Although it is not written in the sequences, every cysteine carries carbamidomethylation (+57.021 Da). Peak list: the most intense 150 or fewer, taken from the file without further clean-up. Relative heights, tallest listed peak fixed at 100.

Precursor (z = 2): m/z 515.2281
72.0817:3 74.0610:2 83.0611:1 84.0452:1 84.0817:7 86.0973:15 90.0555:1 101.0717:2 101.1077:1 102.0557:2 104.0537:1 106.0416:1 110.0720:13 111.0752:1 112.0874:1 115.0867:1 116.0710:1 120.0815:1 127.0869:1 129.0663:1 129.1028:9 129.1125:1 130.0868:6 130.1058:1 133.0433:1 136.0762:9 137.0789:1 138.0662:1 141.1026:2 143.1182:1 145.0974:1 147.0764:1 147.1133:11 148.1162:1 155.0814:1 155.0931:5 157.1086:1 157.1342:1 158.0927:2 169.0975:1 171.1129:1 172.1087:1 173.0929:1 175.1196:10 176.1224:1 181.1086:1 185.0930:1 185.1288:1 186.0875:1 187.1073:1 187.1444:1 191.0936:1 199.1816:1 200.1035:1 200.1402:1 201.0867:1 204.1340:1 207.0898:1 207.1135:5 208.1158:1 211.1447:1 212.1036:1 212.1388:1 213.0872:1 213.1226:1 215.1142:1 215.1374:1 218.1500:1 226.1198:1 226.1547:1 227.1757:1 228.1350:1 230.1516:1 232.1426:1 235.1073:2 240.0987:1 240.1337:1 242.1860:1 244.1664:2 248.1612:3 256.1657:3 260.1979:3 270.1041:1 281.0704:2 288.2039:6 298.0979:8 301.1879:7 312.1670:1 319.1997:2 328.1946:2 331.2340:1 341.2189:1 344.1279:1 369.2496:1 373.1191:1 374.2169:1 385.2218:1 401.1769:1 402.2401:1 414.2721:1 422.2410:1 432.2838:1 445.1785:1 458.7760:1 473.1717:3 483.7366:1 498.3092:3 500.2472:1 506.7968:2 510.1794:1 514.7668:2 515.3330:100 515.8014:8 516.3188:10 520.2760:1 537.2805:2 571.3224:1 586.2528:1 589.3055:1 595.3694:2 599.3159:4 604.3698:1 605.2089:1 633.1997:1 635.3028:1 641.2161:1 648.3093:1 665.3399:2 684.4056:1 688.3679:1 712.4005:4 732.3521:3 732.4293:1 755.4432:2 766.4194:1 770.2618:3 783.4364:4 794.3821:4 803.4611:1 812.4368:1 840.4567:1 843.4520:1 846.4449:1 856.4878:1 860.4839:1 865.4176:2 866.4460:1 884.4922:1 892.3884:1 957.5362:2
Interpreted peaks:
y1 147.1133
y2 260.1979
y4 520.2760
y5 635.3028
y6 732.3521
y7 892.3884
b2 298.0979
b4 510.1794
b5 641.2161
b6 770.2618
y1-18 129.1028
y1-17 130.0868
y2-18 242.1860
a2 270.1041
int(PDM) 344.1279
int(CPD) 373.1191
int(PDME) 473.1717
int(PDMEI) 586.2528
immonium E-18 84.0452
immonium K-17 84.0817
immonium L/I 86.0973
immonium K 101.1077
immonium E 102.0557
immonium M 104.0537
immonium H 110.0720
immonium C(cam) 133.0433
immonium H isotope 111.0752
y1-18 isotope 130.1058
y1 isotope 148.1162
Peptide call: HCPDMEIK, 0.99
Mods: only the fixed ones
Mass error: -0.3 ppm
Bonds covered: 7 of 7
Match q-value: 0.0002
Protein: Ferritin-like domain-containing protein (SRIMR7_27815, A0ABY3Z868)
Measured neutral mass: 1028.442 Da
Order not shown by the fragments: none

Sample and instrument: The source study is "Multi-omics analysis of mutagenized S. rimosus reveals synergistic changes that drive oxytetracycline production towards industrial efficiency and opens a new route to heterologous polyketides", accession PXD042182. Taxonomy: Streptomyces rimosus subsp. rimosus. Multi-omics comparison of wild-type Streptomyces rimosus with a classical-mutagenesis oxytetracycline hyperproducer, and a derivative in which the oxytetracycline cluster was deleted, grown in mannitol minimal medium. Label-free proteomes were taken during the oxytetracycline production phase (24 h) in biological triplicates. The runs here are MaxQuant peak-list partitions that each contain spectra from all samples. Conditions of this sample: material: cells. Protein cleavage by trypsin. Recorded on Q Exactive HF. Fragment m/z values are singly charged equivalents where a charge could be assigned, and as recorded otherwise.